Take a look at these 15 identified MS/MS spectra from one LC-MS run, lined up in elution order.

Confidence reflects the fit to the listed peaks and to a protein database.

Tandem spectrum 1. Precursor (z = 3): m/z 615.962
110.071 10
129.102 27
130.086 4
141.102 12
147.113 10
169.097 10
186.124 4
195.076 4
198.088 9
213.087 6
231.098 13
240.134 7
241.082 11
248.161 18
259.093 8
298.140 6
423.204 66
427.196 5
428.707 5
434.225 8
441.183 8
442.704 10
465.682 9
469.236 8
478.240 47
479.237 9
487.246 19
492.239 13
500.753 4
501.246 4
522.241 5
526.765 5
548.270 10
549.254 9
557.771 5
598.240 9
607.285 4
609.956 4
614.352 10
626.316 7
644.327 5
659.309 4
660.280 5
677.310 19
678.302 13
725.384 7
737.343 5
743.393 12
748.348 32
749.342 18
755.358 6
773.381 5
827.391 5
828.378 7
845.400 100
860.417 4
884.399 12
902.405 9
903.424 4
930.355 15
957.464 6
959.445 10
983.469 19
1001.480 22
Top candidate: EEEKKEEVPAENGETK (very strong)
Bond coverage: 10 of 15
Measured neutral mass: 1844.864 Da
Annotated peaks: 129.10 = y1-H2O | 130.09 = y1-NH3 | 141.10 = internal-PA-CO | 147.11 = y1 | 169.10 = internal-PA | 231.10 = a2 | 241.08 = b2-H2O | 248.16 = y2 | 259.09 = b2 | 298.14 = internal-PAE | 423.20 = y8 2+ | 434.23 = y4 | 442.70 = b7-H2O 2+ | 492.24 = b8-H2O 2+ | 501.25 = b8 2+ | 548.27 = y5 | 609.96 = parent-H2O 3+ | 626.32 = b5-H2O | 644.33 = b5 | 660.28 = y6-NH3 | 677.31 = y6 | 748.35 = y7 | 755.36 = b6-H2O | 827.39 = y8-H2O | 828.38 = y8-NH3 | 845.40 = y8 | 884.40 = b7-H2O | 902.41 = b7 | 983.47 = b8-H2O | 1001.48 = b8

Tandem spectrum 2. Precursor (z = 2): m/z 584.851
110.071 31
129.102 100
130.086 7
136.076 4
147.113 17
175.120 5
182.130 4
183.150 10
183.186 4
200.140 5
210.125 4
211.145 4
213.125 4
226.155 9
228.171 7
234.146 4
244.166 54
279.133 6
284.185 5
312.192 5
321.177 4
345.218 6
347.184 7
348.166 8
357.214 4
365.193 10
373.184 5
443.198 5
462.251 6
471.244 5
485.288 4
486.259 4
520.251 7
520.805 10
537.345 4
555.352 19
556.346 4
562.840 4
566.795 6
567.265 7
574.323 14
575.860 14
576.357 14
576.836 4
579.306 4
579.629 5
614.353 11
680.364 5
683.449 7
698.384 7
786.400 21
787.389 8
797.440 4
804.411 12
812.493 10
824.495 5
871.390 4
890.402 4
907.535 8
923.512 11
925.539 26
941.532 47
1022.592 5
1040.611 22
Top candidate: KVEEKPLTPK (very strong)
Bond coverage: 8 of 9
Measured neutral mass: 1167.687 Da
Annotated peaks: 129.10 = y1-H2O | 130.09 = y1-NH3 | 147.11 = y1 | 211.15 = b2-NH3 | 226.16 = y2-H2O | 228.17 = b2 | 244.17 = y2 | 312.19 = internal-PLT | 345.22 = y3 | 357.21 = b3 | 486.26 = b4 | 520.81 = y9 2+ | 537.35 = y5-H2O | 555.35 = y5 | 614.35 = b5 | 683.45 = y6 | 812.49 = y7 | 824.50 = b7 | 907.54 = b8-H2O | 923.51 = y8-H2O | 925.54 = b8 | 941.53 = y8 | 1022.59 = b9 | 1040.61 = y9

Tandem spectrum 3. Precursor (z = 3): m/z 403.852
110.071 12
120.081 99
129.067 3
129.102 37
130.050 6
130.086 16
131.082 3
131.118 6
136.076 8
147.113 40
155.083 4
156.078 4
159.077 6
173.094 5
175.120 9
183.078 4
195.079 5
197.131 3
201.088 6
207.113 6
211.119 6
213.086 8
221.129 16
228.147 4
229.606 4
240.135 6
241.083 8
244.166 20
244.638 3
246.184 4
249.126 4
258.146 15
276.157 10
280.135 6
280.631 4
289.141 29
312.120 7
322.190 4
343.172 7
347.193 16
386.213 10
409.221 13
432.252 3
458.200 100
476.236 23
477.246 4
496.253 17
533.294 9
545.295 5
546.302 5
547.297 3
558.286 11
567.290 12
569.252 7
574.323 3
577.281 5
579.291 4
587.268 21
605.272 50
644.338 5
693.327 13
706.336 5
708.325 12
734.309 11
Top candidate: ARDDFEEAEK (very strong)
Bond coverage: 8 of 9
Measured neutral mass: 1208.534 Da
Annotated peaks: 120.08 = imm(F) | 129.10 = y1-H2O | 130.09 = y1-NH3 | 147.11 = y1 | 173.09 = internal-EA-CO | 183.08 = internal-EA-H2O | 201.09 = internal-EA | 211.12 = b2-NH3 | 228.15 = b2 | 229.61 = b4 2+ | 258.15 = y2-H2O | 276.16 = y2 | 343.17 = b3 | 347.19 = y3 | 458.20 = b4 | 476.24 = y4 | 587.27 = b5-H2O | 605.27 = b5 | 734.31 = b6

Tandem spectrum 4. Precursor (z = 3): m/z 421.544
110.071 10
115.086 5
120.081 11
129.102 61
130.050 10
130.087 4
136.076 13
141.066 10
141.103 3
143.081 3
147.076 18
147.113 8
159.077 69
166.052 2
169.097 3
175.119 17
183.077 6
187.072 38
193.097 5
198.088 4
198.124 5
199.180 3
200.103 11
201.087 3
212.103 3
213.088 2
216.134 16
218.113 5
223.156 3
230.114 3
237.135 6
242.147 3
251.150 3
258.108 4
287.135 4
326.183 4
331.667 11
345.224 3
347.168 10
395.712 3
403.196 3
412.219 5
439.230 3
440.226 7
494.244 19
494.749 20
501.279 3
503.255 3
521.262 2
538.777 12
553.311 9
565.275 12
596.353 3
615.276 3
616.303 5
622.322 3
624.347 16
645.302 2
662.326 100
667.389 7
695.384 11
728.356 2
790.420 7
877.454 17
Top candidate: DAAQSKPAFGDR (very strong)
Bond coverage: 8 of 11
Measured neutral mass: 1261.610 Da
Annotated peaks: 115.09 = internal-AA-CO | 120.08 = imm(F) | 141.10 = internal-PA-CO | 143.08 = internal-AA | 159.08 = a2 | 169.10 = internal-PA | 175.12 = y1 | 187.07 = b2 | 198.12 = internal-SK-H2O | 200.10 = internal-AQ | 216.13 = internal-SK | 230.11 = a3 | 258.11 = b3 | 287.14 = internal-AQS | 331.67 = y6 2+ | 347.17 = y3 | 395.71 = y7 2+ | 439.23 = y8 2+ | 494.75 = y9-NH3 2+ | 503.26 = y9 2+ | 538.78 = y10 2+ | 565.28 = y5 | 645.30 = y6-NH3 | 662.33 = y6 | 790.42 = y7 | 877.45 = y8

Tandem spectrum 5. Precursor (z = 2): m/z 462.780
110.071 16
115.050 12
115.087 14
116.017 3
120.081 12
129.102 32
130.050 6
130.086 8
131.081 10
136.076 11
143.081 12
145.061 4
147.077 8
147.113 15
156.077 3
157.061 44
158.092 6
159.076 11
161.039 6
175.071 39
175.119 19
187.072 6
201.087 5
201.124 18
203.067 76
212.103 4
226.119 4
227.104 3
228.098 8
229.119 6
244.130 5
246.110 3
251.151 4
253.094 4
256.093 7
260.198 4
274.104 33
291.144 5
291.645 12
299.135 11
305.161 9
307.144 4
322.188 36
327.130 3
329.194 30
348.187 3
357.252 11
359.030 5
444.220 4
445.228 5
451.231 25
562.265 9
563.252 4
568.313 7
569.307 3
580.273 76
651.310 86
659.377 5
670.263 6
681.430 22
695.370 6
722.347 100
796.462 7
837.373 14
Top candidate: KDPNLPLK (strong)
Bond coverage: 5 of 7
Measured neutral mass: 923.545 Da
Annotated peaks: 129.10 = y1-H2O | 130.09 = y1-NH3 | 147.11 = y1 | 226.12 = b2-H2O | 227.10 = b2-NH3 | 244.13 = b2 | 260.20 = y2 | 357.25 = y3 | 568.31 = b5 | 681.43 = y6 | 796.46 = y7

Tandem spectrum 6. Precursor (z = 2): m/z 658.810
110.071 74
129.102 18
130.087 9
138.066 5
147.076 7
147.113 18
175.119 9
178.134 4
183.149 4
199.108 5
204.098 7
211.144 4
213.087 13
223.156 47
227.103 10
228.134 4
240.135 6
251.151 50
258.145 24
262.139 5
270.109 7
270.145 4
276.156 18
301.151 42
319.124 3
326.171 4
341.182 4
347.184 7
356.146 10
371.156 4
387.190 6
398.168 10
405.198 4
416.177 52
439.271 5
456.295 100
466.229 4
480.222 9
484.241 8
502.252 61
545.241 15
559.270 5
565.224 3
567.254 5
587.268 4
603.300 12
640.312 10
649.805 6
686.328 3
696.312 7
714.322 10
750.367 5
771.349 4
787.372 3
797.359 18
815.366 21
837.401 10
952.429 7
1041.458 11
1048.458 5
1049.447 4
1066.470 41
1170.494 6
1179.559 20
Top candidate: HLNDSFTPEEK (very strong)
Bond coverage: 10 of 10
Measured neutral mass: 1315.605 Da
Annotated peaks: 110.07 = imm(H) | 129.10 = y1-H2O | 130.09 = y1-NH3 | 147.11 = y1 | 199.11 = internal-TP | 223.16 = a2 | 227.10 = internal-PE | 228.13 = internal-LN | 251.15 = b2 | 258.15 = y2-H2O | 276.16 = y2 | 347.18 = b3-H2O | 356.15 = internal-PEE | 387.19 = y3-H2O | 405.20 = y3 | 480.22 = b4 | 484.24 = y4-H2O | 502.25 = y4 | 567.25 = b5 | 603.30 = y5 | 649.81 = parent-H2O 2+ | 686.33 = a6 | 696.31 = b6-H2O | 714.32 = b6 | 750.37 = y6 | 787.37 = a7 | 797.36 = b7-H2O | 815.37 = b7 | 837.40 = y7 | 952.43 = y8 | 1041.46 = b9 | 1048.46 = y9-H2O | 1049.45 = y9-NH3 | 1066.47 = y9 | 1179.56 = y10

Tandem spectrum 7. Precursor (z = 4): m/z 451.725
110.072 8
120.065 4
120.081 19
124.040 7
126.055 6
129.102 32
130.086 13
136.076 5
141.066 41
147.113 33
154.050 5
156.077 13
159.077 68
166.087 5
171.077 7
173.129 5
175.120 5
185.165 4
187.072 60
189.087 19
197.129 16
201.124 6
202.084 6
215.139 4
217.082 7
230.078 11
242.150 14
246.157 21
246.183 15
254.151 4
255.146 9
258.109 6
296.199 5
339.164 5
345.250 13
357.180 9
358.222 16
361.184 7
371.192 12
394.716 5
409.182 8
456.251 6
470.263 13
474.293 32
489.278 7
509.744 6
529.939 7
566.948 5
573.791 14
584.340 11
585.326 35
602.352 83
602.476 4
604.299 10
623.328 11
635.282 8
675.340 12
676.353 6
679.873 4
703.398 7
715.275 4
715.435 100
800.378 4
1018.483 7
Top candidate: SEDNIVKDDLADKDAR (strong)
Bond coverage: 12 of 15
Measured neutral mass: 1802.871 Da
Annotated peaks: 175.12 = y1 | 189.09 = a2 | 217.08 = b2 | 246.16 = y2 | 361.18 = y3 | 394.72 = y7 2+ | 489.28 = y4 | 509.74 = y9 2+ | 529.94 = y14 3+ | 573.79 = y10 2+ | 604.30 = y5 | 623.33 = y11 2+ | 675.34 = y6 | 679.87 = y12 2+ | 1018.48 = y9

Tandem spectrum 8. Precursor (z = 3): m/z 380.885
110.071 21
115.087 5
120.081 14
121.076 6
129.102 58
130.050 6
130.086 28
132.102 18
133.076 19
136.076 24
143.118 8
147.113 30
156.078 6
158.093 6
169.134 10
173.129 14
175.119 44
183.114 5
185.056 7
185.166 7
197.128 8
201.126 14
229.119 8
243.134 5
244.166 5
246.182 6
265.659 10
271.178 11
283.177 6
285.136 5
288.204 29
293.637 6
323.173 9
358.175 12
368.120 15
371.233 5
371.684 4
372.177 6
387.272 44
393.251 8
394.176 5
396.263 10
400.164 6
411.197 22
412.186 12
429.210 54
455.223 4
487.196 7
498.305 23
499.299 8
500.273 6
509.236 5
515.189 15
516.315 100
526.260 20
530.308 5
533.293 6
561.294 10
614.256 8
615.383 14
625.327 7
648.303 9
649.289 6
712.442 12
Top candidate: DNKAPVEVIR (very strong)
Bond coverage: 7 of 9
Measured neutral mass: 1139.633 Da
Annotated peaks: 158.09 = y1-NH3 | 169.13 = internal-PV-CO | 175.12 = y1 | 197.13 = internal-PV | 201.13 = internal-VE-CO | 229.12 = internal-VE | 271.18 = y2-NH3 | 288.20 = y2 | 358.18 = b3 | 387.27 = y3 | 396.26 = internal-KAPV | 411.20 = b4-H2O | 412.19 = b4-NH3 | 429.21 = b4 | 498.31 = y4-H2O | 509.24 = b5-NH3 | 516.32 = y4 | 526.26 = b5 | 615.38 = y5 | 625.33 = b6 | 712.44 = y6

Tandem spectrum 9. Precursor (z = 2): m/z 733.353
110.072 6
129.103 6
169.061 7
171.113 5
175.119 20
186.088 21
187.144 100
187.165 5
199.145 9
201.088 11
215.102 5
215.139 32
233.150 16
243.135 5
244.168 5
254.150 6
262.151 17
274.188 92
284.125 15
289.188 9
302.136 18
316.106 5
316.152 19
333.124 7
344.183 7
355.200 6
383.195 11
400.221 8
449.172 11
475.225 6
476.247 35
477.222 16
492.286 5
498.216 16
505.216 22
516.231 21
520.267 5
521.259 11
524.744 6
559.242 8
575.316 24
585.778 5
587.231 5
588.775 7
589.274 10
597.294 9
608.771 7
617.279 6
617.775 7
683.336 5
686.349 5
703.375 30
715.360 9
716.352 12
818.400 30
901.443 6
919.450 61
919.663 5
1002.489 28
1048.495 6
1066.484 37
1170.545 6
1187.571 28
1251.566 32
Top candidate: TLGQM[+15.9949]TDQVSDVR (very strong)
Bond coverage: 9 of 12
Measured neutral mass: 1464.691 Da
Annotated peaks: 171.11 = internal-LG | 175.12 = y1 | 186.09 = internal-GQ | 187.14 = a2 | 215.10 = internal-DV | 215.14 = b2 | 244.17 = a3 | 254.15 = b3-H2O | 274.19 = y2 | 284.13 = internal-VSD-H2O | 302.14 = internal-VSD | 333.12 = internal-GQM[+15.9949] | 383.20 = b4-NH3 | 400.22 = b4 | 476.25 = y4 | 524.74 = y9-H2O 2+ | 575.32 = y5 | 588.78 = y10-H2O 2+ | 589.27 = y10-H2O 2+ M+1 | 617.28 = y11-H2O 2+ | 617.78 = y11-NH3 2+ | 686.35 = y6-NH3 | 703.38 = y6 | 818.40 = y7 | 901.44 = y8-H2O | 919.45 = y8 | 1002.49 = y9-CH4SO | 1066.48 = y9 | 1187.57 = y11-CH4SO | 1251.57 = y11

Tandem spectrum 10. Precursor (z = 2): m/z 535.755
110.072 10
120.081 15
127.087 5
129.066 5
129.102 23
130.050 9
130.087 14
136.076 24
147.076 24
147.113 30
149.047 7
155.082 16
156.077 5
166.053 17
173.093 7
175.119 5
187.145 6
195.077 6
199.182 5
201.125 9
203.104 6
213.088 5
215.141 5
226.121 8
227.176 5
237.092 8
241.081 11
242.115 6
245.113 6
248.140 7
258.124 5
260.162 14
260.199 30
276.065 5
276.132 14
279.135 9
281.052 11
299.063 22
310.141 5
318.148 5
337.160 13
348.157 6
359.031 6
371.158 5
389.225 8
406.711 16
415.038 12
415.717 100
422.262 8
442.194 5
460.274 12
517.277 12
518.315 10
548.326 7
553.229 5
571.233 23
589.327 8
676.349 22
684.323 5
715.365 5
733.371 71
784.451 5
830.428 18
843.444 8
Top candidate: [-17.0265]-QEPGSEAEIK (very strong)
Bond coverage: 7 of 9
Measured neutral mass: 1069.495 Da
Annotated peaks: 127.09 = internal-PG-CO | 129.10 = y1-H2O | 130.09 = y1-NH3 | 147.11 = y1 | 155.08 = internal-PG | 213.09 = a2 | 241.08 = b2 | 242.12 = internal-PGS | 260.20 = y2 | 310.14 = a3 | 371.16 = internal-EPGS | 406.71 = y8-H2O 2+ | 415.72 = y8 2+ | 442.19 = internal-PGSEA | 460.27 = y4 | 571.23 = internal-PGSEAE | 589.33 = y5 | 676.35 = y6 | 715.37 = y7-H2O | 733.37 = y7 | 830.43 = y8

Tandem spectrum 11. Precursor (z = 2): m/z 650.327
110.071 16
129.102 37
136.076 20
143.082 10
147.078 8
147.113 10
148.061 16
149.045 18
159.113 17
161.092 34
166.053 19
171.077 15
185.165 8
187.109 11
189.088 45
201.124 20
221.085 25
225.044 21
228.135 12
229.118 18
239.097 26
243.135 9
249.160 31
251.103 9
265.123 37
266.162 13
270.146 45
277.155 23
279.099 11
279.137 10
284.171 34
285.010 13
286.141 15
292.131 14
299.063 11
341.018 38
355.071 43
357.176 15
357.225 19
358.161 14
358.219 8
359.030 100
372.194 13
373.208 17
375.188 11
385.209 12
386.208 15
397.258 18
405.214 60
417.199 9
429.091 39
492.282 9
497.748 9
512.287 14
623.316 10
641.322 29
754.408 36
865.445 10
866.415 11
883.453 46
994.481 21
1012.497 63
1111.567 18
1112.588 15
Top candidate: TSVEEIEDLHK (very strong)
Bond coverage: 9 of 10
Measured neutral mass: 1298.639 Da
Annotated peaks: 110.07 = imm(H) | 129.10 = y1-H2O | 147.11 = y1 | 161.09 = a2 | 171.08 = b2-H2O | 189.09 = b2 | 266.16 = y2-H2O | 270.15 = b3-H2O | 284.17 = y2 | 358.16 = internal-VEE | 397.26 = y3 | 417.20 = b4 | 497.75 = y8-H2O 2+ | 512.29 = y4 | 623.32 = y5-H2O | 641.32 = y5 | 754.41 = y6 | 865.45 = y7-H2O | 883.45 = y7 | 994.48 = y8-H2O | 1012.50 = y8 | 1111.57 = y9

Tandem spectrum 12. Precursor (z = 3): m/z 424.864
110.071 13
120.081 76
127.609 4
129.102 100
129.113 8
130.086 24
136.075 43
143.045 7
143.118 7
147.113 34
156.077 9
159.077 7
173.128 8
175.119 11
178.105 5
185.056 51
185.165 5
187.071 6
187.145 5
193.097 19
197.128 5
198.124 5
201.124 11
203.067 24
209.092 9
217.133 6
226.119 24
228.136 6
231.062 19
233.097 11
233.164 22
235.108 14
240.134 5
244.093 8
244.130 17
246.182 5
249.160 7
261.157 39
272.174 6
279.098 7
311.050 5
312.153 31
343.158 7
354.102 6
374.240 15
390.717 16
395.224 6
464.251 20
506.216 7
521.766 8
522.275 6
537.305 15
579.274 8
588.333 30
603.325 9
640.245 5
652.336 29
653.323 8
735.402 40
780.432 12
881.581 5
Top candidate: DDDFKDYINK (very strong)
Bond coverage: 9 of 9
Measured neutral mass: 1271.570 Da
Annotated peaks: 120.08 = imm(F) | 129.10 = y1-H2O | 130.09 = y1-NH3 | 136.08 = imm(Y) | 147.11 = y1 | 203.07 = a2 | 228.14 = internal-IN | 231.06 = b2 | 244.13 = y2-NH3 | 261.16 = y2 | 279.10 = internal-DY | 374.24 = y3 | 390.72 = y6 2+ | 464.25 = y7 2+ | 521.77 = y8 2+ | 537.31 = y4 | 579.27 = y9 2+ | 652.34 = y5 | 780.43 = y6

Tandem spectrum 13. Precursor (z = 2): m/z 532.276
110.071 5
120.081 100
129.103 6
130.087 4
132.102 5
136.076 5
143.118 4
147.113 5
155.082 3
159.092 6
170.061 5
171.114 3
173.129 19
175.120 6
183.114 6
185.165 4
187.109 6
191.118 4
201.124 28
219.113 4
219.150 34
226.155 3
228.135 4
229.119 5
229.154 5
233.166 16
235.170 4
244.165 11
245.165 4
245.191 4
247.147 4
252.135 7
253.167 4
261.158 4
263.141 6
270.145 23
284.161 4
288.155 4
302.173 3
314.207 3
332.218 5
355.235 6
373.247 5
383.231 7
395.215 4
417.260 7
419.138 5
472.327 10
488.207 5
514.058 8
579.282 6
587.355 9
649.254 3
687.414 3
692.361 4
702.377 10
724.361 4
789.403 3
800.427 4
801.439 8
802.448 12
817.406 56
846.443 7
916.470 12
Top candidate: FVDDDALIR (very strong)
Bond coverage: 6 of 8
Measured neutral mass: 1062.537 Da
Annotated peaks: 120.08 = imm(F) | 175.12 = y1 | 219.15 = a2 | 247.15 = b2 | 472.33 = y4 | 587.36 = y5 | 702.38 = y6 | 817.41 = y7 | 916.47 = y8

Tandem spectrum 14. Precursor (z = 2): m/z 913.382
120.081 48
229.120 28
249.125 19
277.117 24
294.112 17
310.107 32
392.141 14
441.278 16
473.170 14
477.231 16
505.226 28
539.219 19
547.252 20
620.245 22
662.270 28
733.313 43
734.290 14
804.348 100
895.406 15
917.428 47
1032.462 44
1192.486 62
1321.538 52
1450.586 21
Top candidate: IDFEEC[+57.0215]DIAADEENR (very strong)
Bond coverage: 10 of 14
Measured neutral mass: 1824.749 Da
Annotated peaks: 120.08 = imm(F) | 229.12 = b2 | 249.13 = internal-FE-CO | 277.12 = internal-FE | 505.23 = b4 | 547.25 = y4 | 662.27 = y5 | 733.31 = y6 | 804.35 = y7 | 917.43 = y8 | 1032.46 = y9 | 1192.49 = y10 | 1321.54 = y11 | 1450.59 = y12

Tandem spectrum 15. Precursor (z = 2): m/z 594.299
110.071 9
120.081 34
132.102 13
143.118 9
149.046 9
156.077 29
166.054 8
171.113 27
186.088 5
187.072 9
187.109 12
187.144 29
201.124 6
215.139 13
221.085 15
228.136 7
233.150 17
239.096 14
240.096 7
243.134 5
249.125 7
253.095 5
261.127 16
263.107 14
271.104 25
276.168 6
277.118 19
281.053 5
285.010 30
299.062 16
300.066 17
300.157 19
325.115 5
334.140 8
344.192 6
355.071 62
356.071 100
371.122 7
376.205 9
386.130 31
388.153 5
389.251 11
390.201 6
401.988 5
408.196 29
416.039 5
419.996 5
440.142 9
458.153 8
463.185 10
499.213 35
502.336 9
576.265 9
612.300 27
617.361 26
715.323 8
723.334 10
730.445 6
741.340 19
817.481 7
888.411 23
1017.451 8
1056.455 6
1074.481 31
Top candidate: [-17.0265]-QSGDSIDIITR (strong)
Bond coverage: 6 of 10
Measured neutral mass: 1186.583 Da
Annotated peaks: 276.17 = y2 | 371.12 = b4 | 389.25 = y3 | 440.14 = b5-H2O | 458.15 = b5 | 502.34 = y4 | 617.36 = y5 | 730.45 = y6 | 817.48 = y7

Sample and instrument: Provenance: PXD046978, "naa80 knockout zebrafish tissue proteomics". The sample was sourced from Danio rerio. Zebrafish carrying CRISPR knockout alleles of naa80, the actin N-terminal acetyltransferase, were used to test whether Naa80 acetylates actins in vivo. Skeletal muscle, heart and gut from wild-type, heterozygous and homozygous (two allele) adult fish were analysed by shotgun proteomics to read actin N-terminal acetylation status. The sample: material: gut; genotype: wild type. Enzyme used for proteolysis: trypsin. Instrument used: Orbitrap Exploris 480. Fragmentation used: HCD.